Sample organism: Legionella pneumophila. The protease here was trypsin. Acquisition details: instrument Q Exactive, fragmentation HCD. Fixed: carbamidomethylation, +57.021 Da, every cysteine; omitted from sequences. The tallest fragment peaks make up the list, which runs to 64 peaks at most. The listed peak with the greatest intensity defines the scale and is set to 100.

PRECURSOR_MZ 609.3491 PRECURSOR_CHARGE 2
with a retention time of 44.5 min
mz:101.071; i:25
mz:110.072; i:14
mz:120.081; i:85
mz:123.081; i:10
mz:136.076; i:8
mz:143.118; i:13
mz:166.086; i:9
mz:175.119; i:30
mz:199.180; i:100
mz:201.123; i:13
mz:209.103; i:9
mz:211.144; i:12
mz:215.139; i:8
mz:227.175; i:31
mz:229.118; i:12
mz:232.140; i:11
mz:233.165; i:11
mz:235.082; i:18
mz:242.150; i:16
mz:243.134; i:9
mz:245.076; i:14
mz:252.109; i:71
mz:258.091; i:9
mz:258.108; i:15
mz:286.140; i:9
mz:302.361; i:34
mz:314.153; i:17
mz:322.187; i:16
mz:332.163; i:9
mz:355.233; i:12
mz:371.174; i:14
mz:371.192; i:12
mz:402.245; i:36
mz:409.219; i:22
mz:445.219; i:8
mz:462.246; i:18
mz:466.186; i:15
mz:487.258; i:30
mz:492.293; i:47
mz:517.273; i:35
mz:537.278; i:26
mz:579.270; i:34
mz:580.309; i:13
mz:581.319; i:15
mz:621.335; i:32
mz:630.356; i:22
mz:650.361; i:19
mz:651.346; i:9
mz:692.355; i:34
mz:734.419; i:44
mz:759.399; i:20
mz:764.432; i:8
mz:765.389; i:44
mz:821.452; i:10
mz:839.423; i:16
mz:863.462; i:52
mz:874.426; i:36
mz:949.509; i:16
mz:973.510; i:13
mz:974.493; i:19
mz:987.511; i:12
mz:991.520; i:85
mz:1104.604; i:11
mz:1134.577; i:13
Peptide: IIQELEGLFR, 0.99
Modified residues: none; Monoisotopic mass: 1216.6816 Da; Bond coverage: 8 of 9; Source protein: Pyruvate dehydrogenase E1 component (aceE, A0A4V1ZI50); Protein positions: 280-289; Residues whose order the peaks leave open: G7-L8
Labelled peaks:
mz:101.071; i:25; ann:Imm-Q
mz:110.072; i:14; ann:?
mz:120.081; i:85; ann:Imm-F
mz:123.081; i:10; ann:?
mz:136.076; i:8; ann:?
mz:143.118; i:13; ann:?
mz:166.086; i:9; ann:?
mz:175.119; i:30; ann:y1+
mz:199.180; i:100; ann:a2+
mz:201.123; i:13; ann:?
mz:209.103; i:9; ann:?
mz:211.144; i:12; ann:?
mz:215.139; i:8; ann:int. EL-CO
mz:227.175; i:31; ann:b2+
mz:229.118; i:12; ann:?
mz:232.140; i:11; ann:?
mz:233.165; i:11; ann:?
mz:235.082; i:18; ann:?
mz:242.150; i:16; ann:int. IQ
mz:243.134; i:9; ann:int. EL
mz:245.076; i:14; ann:?
mz:252.109; i:71; ann:?
mz:258.091; i:9; ann:?
mz:258.108; i:15; ann:int. QE
mz:286.140; i:9; ann:?
mz:302.361; i:34; ann:?
mz:314.153; i:17; ann:?
mz:322.187; i:16; ann:y2+
mz:332.163; i:9; ann:?
mz:355.233; i:12; ann:b3+
mz:371.174; i:14; ann:?
mz:371.192; i:12; ann:int. IQE
mz:402.245; i:36; ann:?
mz:409.219; i:22; ann:?
mz:445.219; i:8; ann:?
mz:462.246; i:18; ann:?
mz:466.186; i:15; ann:?
mz:487.258; i:30; ann:y8-H2O++
mz:492.293; i:47; ann:y4+
mz:517.273; i:35; ann:?
mz:537.278; i:26; ann:?
mz:579.270; i:34; ann:?
mz:580.309; i:13; ann:?
mz:581.319; i:15; ann:?
mz:621.335; i:32; ann:y5+
mz:630.356; i:22; ann:?
mz:650.361; i:19; ann:?
mz:651.346; i:9; ann:?
mz:692.355; i:34; ann:?
mz:734.419; i:44; ann:y6+
mz:759.399; i:20; ann:?
mz:764.432; i:8; ann:?
mz:765.389; i:44; ann:?
mz:821.452; i:10; ann:?
mz:839.423; i:16; ann:?
mz:863.462; i:52; ann:y7+
mz:874.426; i:36; ann:?
mz:949.509; i:16; ann:?
mz:973.510; i:13; ann:y8-H2O+
mz:974.493; i:19; ann:y8-NH3+
mz:987.511; i:12; ann:?
mz:991.520; i:85; ann:y8+
mz:1104.604; i:11; ann:y9+
mz:1134.577; i:13; ann:?
Further peaks fit a co-eluting peptide: HAPCIIFIDEIDAVGR (3+, m/z 609.31): b2+ 209.103, y2+ 232.140, y4+ 402.245, b4+ 466.186, y5+ 517.273, b5+ 579.270, y6+ 630.356, b6+ 692.355, y7+ 759.399, b7+ 839.423, y8+ 874.426, y9+ 987.511, y10+ 1134.577